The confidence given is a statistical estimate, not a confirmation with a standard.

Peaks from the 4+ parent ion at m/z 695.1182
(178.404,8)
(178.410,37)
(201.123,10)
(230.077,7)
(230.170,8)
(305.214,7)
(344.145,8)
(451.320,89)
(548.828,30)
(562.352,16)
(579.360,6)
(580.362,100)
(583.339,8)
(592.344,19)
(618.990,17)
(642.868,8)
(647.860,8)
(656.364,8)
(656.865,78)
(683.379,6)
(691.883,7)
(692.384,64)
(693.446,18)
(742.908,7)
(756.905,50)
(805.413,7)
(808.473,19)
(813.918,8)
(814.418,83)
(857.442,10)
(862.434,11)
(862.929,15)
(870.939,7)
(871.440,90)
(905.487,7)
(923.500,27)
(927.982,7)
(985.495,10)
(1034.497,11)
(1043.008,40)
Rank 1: [TMTpro]-K[TMTpro]ETESEAEDNLDDLEK[TMTpro]
How sure: 99%
Precursor mass error: +0.0 ppm
Bonds covered: 12 of 15
Source protein: Serine/arginine repetitive matrix protein 1 (SRRM1, Q8IYB3)
Protein positions: 870-885
Organism: Homo sapiens
Observed mass: 2776.444 Da
Fragment annotation:
(178.404,8) "none"
(178.410,37) "none"
(201.123,10) "none"
(230.077,7) "DN internal"
(230.170,8) "none"
(305.214,7) "cleaved tag"
(344.145,8) "LDD internal"
(451.320,89) "y1"
(548.828,30) "b4²⁺"
(562.352,16) "y2-H2O"
(579.360,6) "none"
(580.362,100) "y2"
(583.339,8) "b5-H2O²⁺"
(592.344,19) "b5²⁺"
(618.990,17) "none"
(642.868,8) "none"
(647.860,8) "b6-H2O²⁺"
(656.364,8) "none"
(656.865,78) "b6²⁺"
(683.379,6) "b7-H2O²⁺"
(691.883,7) "none"
(692.384,64) "b7²⁺"
(693.446,18) "y3"
(742.908,7) "none"
(756.905,50) "b8²⁺"
(805.413,7) "b9-H2O²⁺"
(808.473,19) "y4"
(813.918,8) "none"
(814.418,83) "b9²⁺"
(857.442,10) "none"
(862.434,11) "b10-H2O²⁺"
(862.929,15) "b10-NH3²⁺"
(870.939,7) "none"
(871.440,90) "b10²⁺"
(905.487,7) "y5-H2O"
(923.500,27) "y5"
(927.982,7) "b11²⁺"
(985.495,10) "b12²⁺"
(1034.497,11) "b13-NH3²⁺"
(1043.008,40) "b13²⁺"

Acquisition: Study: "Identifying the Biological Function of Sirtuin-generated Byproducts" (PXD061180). Biological source: Homo sapiens. Experimental condition: strain: HCT116; material: cell lysate; extract: soluble fraction after 48-58 °C heat gradient; multiplexed treatments: water control, O-acetyl-ADP-ribose, ADP-ribose, nicotinamide, NAD, AMP (1 mM each). enzyme=trypsin. Instrument: Orbitrap Fusion Lumos; fragmentation: HCD.